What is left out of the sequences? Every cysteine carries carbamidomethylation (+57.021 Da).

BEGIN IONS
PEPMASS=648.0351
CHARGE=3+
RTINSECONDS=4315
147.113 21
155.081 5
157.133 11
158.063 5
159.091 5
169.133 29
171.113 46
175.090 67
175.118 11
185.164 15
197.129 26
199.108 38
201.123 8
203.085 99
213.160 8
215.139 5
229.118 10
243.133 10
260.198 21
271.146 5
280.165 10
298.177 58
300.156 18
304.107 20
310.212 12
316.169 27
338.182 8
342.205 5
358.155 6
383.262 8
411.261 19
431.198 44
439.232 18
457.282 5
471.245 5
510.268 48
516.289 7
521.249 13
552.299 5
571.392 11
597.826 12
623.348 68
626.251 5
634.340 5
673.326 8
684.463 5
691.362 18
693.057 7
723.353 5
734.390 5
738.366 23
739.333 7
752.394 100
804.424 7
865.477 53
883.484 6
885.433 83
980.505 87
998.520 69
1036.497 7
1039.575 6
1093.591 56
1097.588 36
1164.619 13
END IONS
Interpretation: TALGRPISSVGVLGLGTMGR [probable, 90%]
PTMs: none | Monoisotopic mass: 1941.0830 Da | Matched intensity: 8% | Bond coverage: 7 of 19 | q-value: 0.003 | Protein's organism: Bos taurus | Neutral mass: 1941.083 Da | Order not fixed by the main ion series: T1-S9, V10-G11, G16-G19
Peaks accounted for: 175.12 = y1, 521.25 = y5, 634.34 = y6, 691.36 = y7, 804.42 = y8, 883.48 = b9, 1039.58 = b11, 155.08 = b2-18, 865.48 = b9-18
Probably co-isolated: MALDIEIATYR (2+), giving 203.09 = b2, 316.17 = b3, 338.18 = y2, 431.20 = b4, 439.23 = y3, 510.27 = y4, 623.35 = y5, 752.39 = y6, 980.51 = y8, 1093.59 = y9, 1164.62 = y10

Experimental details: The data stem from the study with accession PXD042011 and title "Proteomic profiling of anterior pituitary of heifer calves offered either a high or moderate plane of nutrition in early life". The sample derives from Bos taurus. The study asks how an enhanced plane of nutrition in early life affects the anterior pituitary proteome of heifer calves. Calves were fed a high or moderate plane of nutrition from 3 to 21 weeks of age. Anterior pituitary tissue was then harvested for label-free proteomics. Conditions of this sample: material: anterior pituitary; time: 21 weeks of age. Digestion protease: trypsin. Spectra were acquired by HCD fragmentation; the instrument was Q Exactive HF.